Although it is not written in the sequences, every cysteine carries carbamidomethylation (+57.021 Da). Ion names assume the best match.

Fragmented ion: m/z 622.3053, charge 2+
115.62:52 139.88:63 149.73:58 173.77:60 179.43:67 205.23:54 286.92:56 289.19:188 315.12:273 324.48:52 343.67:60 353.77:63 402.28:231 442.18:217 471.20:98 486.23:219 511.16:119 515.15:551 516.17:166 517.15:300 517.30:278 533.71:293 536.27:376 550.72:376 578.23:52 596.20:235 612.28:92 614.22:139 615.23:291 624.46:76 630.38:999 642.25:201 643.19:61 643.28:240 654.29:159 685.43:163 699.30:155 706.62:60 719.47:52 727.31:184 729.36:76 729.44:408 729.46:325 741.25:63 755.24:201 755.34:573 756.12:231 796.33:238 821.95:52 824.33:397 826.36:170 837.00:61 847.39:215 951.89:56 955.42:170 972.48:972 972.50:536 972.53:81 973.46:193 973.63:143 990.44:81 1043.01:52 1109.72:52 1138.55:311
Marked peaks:
y3: 289.19
internal VY(+79.97)V: 442.18
b4: 515.15
y5: 517.30
y9^2: 536.27
b5-H2O: 596.20
b5: 614.22
y6: 630.38
b6: 727.31
y7: 729.46
b7-H2O: 824.33
b8: 955.42
y8: 972.48
Proposed peptide: DGVY(+79.97)VLDLAAK
P(correct): 0.99
Alternative assignments: none
PTMs: phosphorylation on Y4 | Precursor error: +5.1 ppm | Matched intensity: 38% | Observed mass: 1242.596 Da

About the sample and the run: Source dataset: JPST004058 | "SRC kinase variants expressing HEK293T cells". The sample material stems from Homo sapiens. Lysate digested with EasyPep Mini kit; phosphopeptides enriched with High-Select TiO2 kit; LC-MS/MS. Sample conditions: strain: HEK293T; material: cell lysate; extract: TiO2 phosphopeptide enrichment. Proteins were digested with trypsin.